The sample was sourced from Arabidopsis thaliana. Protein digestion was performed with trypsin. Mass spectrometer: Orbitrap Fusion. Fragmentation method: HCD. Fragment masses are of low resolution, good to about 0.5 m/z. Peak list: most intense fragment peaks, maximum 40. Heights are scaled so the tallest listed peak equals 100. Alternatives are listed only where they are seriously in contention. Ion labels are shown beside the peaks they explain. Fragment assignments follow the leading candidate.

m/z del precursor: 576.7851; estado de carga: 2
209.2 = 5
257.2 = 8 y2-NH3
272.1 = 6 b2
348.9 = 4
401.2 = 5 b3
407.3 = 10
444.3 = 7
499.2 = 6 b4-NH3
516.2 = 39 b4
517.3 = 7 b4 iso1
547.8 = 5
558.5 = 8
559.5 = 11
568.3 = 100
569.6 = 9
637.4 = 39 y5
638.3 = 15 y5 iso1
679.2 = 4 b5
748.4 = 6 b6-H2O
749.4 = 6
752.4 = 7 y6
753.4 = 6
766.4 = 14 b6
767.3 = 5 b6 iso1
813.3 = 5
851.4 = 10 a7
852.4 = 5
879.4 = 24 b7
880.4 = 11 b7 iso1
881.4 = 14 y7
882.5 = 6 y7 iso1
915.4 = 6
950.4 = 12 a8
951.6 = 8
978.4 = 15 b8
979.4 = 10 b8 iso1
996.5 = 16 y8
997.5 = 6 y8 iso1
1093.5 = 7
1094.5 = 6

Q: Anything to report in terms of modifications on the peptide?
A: No, none to report.

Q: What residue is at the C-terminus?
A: Arginine, symbol R.

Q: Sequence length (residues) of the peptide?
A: 9 residues in total.

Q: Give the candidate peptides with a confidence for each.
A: RDEDYSLVR
Reliability: 0.99

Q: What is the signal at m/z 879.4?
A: The ion observed at m/z 879.4 is b7. It represents the first 7 residues (RDEDYSL), charge 1+.

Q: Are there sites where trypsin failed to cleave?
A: Cleavage did not occur after R1; the total is 1.